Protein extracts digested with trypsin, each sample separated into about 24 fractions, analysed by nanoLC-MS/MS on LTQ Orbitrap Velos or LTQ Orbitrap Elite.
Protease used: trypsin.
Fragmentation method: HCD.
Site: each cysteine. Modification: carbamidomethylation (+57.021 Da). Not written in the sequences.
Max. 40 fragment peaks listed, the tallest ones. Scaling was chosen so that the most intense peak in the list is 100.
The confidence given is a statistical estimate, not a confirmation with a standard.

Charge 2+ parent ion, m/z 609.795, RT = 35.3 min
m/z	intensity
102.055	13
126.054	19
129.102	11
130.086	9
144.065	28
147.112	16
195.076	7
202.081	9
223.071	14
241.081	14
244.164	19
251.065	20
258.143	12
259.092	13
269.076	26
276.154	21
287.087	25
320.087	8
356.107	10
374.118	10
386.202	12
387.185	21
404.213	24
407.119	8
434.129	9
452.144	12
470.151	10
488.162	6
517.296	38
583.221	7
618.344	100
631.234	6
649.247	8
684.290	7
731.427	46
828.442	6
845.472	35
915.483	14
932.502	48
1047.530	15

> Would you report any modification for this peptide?
Yes, report acetylation on the N-terminus.

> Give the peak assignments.
147.112 is y1 | 276.154 is y2 | 404.213 is y3 | 517.296 is y4 | 618.344 is y5 | 731.427 is y6 | 845.472 is y7 | 932.502 is y8 | 1047.530 is y9 | 287.087 is b2 | 374.118 is b3 | 488.162 is b4 | 129.102 is y1-H2O | 130.086 is y1-NH3 | 258.143 is y2-H2O | 386.202 is y3-H2O | 387.185 is y3-NH3 | 828.442 is y7-NH3 | 915.483 is y8-NH3 | 269.076 is b2-H2O | 356.107 is b3-H2O | 470.151 is b4-H2O | 144.065 is a1 | 259.092 is a2 | 202.081 is SN internal | 102.055 is imm(E)

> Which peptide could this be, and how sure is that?
* [+42.0106]-EDSNLTLQEK | firm